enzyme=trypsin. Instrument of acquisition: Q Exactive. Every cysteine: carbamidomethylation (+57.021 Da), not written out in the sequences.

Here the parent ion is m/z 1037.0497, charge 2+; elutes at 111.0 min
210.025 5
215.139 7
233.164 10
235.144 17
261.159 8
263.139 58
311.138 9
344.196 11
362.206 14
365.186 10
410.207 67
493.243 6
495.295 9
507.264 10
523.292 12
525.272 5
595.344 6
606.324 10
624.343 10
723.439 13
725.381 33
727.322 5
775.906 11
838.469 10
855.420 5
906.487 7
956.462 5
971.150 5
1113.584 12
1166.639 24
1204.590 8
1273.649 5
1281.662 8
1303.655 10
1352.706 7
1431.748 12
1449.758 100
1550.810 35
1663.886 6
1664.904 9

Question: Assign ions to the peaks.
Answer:
595.344: y5
723.439: y6
838.469: y7
1166.639: y11
1281.662: y12
1352.706: y13
1449.758: y14
725.381: y14(2+)
1550.810: y15
775.906: y15(2+)
1663.886: y16
263.139: b2
410.207: b3
523.292: b4
624.343: b5
1431.748: y14-18
606.324: b5-18
855.420: b16-17(2+)
235.144: a2
495.295: a4
215.139: int. IT
233.164: int. FI-28
261.159: int. FI
311.138: int. YF
344.196: int. FIT-18
362.206: int. FIT
525.272: int. YFIT
1664.904: y16 13C

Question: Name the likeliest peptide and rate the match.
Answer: VYFITPADGATVDKTFTVK
Probability: 99%

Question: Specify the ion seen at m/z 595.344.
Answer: m/z: 595.344 | Ion: y5 | Description: the last 5 residues (TFTVK), charge 1+

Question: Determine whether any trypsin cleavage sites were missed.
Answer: Yes: after K14 (1 in all).

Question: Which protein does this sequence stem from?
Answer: DUF4399 domain-containing protein (PA0315, Q9I6H6), residues 37 to 55.

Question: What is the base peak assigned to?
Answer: The ion observed at m/z 1449.758 is y14. It represents the last 14 residues (PADGATVDKTFTVK), charge 1+.